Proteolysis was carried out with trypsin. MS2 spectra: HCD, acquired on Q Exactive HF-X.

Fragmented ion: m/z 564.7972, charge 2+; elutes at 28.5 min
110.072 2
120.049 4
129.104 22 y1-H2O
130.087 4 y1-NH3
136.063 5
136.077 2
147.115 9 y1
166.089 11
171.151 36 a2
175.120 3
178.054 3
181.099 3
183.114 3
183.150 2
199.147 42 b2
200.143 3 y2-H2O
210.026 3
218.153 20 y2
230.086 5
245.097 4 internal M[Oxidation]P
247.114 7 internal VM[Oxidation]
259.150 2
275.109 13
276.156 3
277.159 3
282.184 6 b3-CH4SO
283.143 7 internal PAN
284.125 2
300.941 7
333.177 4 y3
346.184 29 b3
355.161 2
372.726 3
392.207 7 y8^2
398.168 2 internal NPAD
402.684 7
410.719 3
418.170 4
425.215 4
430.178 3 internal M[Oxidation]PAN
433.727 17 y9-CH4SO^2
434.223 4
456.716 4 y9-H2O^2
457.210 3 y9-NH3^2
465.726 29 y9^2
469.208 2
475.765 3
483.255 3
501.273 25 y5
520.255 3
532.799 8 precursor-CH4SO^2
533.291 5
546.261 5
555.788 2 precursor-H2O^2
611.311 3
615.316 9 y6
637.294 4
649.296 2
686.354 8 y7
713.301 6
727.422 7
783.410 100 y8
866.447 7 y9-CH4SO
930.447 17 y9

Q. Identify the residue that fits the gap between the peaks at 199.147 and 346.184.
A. Taking the difference yields 147.037, in agreement with methionine (M) with oxidation, residue mass 147.035.

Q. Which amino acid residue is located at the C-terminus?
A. That is lysine (K).

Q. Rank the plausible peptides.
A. VVM[Oxidation]PANPADAK, probability 0.99

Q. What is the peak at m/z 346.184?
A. The peak at m/z 346.184 comes from b3, that is, the first 3 residues (VVM), charge 1+.

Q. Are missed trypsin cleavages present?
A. Missed sites: 0.